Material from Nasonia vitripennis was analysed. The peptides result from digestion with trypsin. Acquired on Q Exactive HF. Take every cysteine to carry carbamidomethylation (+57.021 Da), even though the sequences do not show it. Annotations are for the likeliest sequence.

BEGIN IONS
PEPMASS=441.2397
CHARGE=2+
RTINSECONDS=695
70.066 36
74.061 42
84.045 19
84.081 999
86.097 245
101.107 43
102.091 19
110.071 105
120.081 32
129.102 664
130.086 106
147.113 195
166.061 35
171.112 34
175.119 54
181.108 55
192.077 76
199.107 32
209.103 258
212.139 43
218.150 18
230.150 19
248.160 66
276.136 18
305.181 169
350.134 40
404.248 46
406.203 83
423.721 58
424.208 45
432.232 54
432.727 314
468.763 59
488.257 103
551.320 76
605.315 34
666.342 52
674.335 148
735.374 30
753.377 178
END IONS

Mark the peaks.
mz,ion
84.081,K-NH3 immonium
129.102,y1-H2O
432.727,precursor-NH3++
147.113,y1
753.377,y7
305.181,y3
130.086,y1-NH3
551.320,y5
248.160,y2
432.232,precursor-H2O++
666.342,y6
404.248,y4
101.107,a1
74.061,T immonium
350.134,internal SDF
120.081,F immonium
199.107,b2-NH3
735.374,b7
230.150,y2-H2O

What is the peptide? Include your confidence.
#1 KSDFVGTK	99%

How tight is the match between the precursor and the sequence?
Error in ppm: -0.7 (calculated m/z 441.2400).

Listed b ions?
b7.

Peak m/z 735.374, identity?
m/z 735.374 represents b7, namely the first 7 residues (KSDFVGT), charge 1+.

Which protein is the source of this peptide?
phosphoglucomutase (alpha-D-glucose-1,6-bisphosphate-dependent) (100124235, A0A7M7LMW8), residues 452 to 459.